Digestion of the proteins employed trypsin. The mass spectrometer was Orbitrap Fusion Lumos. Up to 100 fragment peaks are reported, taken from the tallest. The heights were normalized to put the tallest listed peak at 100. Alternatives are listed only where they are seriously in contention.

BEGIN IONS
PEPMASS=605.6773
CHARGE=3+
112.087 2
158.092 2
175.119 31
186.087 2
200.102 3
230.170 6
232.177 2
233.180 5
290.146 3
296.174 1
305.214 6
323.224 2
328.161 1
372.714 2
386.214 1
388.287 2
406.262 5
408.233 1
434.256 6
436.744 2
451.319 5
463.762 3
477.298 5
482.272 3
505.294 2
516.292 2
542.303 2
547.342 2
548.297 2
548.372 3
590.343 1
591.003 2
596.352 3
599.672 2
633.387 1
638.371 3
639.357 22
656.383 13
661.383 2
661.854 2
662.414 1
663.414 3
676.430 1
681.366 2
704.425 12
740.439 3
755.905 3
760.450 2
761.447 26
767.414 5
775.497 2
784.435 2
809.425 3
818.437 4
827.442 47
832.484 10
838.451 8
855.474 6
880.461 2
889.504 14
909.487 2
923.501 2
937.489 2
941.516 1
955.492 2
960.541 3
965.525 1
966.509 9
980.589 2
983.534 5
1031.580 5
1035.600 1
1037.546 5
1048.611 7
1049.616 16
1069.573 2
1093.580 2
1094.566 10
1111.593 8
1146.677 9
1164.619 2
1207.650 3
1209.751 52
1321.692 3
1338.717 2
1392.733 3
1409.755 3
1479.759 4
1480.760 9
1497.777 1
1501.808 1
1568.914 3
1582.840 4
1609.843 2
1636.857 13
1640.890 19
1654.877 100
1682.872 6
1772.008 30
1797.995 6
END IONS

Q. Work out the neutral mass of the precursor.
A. The m/z less the proton mass (1.00728), all multiplied by 3, is 1814.010 Da.

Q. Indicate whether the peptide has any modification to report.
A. Yes, record a TMTpro tag on the N-terminus.

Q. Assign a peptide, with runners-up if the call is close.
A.
#1 [+304.2071]-TANLGAGAAQPLRDR, high, 99%

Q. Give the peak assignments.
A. 175.12 [y1]; 290.15 [y2]; 656.38 [y5]; 784.44 [y6]; 855.47 [y7]; 463.76 [y8++]; 983.53 [y9]; 1111.59 [y11]; 1338.72 [y13]; 1409.76 [y14]; 406.26 [b1]; 477.30 [b2]; 704.43 [b4]; 761.45 [b5]; 832.48 [b6]; 889.50 [b7]; 960.54 [b8]; 1031.58 [b9]; 1640.89 [b14]; 158.09 [y1-NH3]; 542.30 [y4-NH3]; 638.37 [y5-H2O]; 639.36 [y5-NH3]; 767.41 [y6-NH3]; 838.45 [y7-NH3]; 909.49 [y8-NH3]; 965.53 [y9-H2O]; 966.51 [y9-NH3]; 1037.55 [y10-NH3]; 1093.58 [y11-H2O]; 1094.57 [y11-NH3]; 1207.65 [y12-NH3]; 1321.69 [y13-NH3]; 1392.73 [y14-NH3]; 676.43 [a4]; 599.67 [prec-H2O+++]; 186.09 [internal GAG]; 200.10 [internal AGA]; 328.16 [internal GAAQ]; 482.27 [internal PLRD]; 112.09 [R-NH3 immonium]; 305.21 [cleaved tag]

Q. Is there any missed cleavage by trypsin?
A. 1 skipped, after R13.

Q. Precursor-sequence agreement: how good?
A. Calculated m/z 605.6767 implies an error of +1.0 ppm.